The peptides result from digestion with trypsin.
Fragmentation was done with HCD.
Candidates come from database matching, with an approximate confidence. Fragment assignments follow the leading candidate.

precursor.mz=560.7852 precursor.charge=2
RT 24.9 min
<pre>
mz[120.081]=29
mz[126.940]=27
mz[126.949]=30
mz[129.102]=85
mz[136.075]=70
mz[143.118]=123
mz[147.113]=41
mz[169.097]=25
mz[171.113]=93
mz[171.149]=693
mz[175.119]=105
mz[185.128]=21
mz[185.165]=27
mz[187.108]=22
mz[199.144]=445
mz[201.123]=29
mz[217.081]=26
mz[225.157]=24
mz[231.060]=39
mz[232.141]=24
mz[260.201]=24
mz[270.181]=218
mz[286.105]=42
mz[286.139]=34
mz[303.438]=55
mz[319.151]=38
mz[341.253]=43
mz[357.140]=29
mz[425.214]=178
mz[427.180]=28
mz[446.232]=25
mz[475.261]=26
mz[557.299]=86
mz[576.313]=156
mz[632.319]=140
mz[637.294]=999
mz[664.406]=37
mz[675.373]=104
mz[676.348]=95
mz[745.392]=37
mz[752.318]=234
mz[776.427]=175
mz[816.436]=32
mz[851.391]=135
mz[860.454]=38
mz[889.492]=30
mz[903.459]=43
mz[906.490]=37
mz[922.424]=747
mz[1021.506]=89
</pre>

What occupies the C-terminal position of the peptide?
It is arginine (R).

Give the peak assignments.
637.294 → y5
922.424 → y8
171.149 → a2
199.144 → b2
752.318 → y6
270.181 → b3
425.214 → y3
851.391 → y7
143.118 → internal VA-CO
175.119 → y1
171.113 → internal VA
136.075 → Y immonium
319.151 → y5++
286.139 → internal AVD
427.180 → internal VDPD

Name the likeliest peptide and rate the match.
VVAVDPDSYR
Confidence: confident, 99%

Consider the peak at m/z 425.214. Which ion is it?
The ion y3 gives the peak at m/z 425.214; it corresponds to the last 3 residues (SYR), charge 1+.

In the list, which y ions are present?
y1, y3, y5, y6, y7 and y8.

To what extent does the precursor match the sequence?
Since the calculated m/z is 560.7853, the error works out to -0.2 ppm.